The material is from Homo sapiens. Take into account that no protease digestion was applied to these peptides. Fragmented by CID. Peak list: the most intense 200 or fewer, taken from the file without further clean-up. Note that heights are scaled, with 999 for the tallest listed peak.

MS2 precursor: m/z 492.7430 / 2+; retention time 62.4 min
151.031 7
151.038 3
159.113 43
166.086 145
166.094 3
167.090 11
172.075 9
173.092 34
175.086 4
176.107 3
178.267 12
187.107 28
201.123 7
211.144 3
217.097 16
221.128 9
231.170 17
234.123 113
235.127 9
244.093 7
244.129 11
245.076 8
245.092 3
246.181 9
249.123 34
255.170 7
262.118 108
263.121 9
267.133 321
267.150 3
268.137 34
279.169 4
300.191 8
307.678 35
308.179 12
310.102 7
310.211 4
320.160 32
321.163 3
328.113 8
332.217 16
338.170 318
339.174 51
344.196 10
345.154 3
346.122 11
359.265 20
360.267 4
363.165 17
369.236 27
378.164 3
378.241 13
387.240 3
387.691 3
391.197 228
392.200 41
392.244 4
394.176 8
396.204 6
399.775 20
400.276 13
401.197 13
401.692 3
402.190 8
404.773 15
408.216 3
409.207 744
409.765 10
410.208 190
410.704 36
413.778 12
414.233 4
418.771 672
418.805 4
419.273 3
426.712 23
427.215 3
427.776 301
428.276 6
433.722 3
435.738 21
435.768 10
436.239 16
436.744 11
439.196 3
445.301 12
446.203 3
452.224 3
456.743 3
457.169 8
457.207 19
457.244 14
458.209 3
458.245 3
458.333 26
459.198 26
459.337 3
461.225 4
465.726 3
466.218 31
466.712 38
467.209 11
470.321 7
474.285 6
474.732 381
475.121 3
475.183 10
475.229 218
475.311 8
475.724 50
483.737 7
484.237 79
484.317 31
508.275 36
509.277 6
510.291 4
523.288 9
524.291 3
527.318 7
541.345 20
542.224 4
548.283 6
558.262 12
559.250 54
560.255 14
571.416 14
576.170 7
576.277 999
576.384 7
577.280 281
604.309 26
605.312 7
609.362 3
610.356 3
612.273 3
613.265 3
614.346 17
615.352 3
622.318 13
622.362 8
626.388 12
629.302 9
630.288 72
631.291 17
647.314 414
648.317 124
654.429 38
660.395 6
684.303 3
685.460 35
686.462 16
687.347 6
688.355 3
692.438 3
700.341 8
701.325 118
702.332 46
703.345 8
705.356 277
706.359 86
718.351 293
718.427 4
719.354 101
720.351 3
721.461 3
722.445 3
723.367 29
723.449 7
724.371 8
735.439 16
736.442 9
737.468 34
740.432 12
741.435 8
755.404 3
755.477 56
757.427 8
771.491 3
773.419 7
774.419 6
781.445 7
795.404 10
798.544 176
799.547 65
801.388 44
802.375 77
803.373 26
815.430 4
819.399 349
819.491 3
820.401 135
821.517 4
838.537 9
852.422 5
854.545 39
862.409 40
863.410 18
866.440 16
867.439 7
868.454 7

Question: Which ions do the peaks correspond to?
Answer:
166.086: y1
167.090: y1 M+1
173.092: internal AT
234.123: a2
235.127: a2 M+1
244.129: internal AAT
245.092: b2-NH3
249.123: y2-H2O
262.118: b2
263.121: b2 M+1
267.133: y2
268.137: y2 M+1
320.160: y3-H2O
321.163: y3-H2O M+1
338.170: y3
339.174: y3 M+1
345.154: b3-H2O
363.165: b3
391.197: y4-H2O
392.200: y4-H2O M+1
409.207: y4
410.208: y4 M+1
459.198: b4-H2O
483.737: precursor-H2O 2+
508.275: y5
509.277: y5 M+1
548.283: a5
558.262: b5-H2O
559.250: b5-NH3
560.255: b5-NH3 M+1
576.277: b5
577.280: b5 M+1
604.309: y6-H2O
605.312: y6-H2O M+1
622.318: y6
629.302: b6-H2O
630.288: b6-NH3
631.291: b6-NH3 M+1
647.314: b6
648.317: b6 M+1
700.341: b7-H2O
701.325: b7-NH3
702.332: b7-NH3 M+1
705.356: y7-H2O
706.359: y7-H2O M+1
718.351: b7
719.354: b7 M+1
720.351: b7 M+2
723.367: y7
724.371: y7 M+1
801.388: b8-H2O
802.375: b8-NH3
803.373: b8-NH3 M+1
819.399: b8
820.401: b8 M+1
852.422: y8-H2O

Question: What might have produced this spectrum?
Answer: NFTNVAATF (99%)
Likely co-fragmented peptide: SVLNLVIVK, charge 2, m/z 492.83; its peaks: b2 187.107, y2 246.181, b3 300.191, y3 359.265, b4 414.233, y4 458.333, b5 527.318, y5 571.416, b6 626.388, y6 685.460, y7 798.544, b8 838.537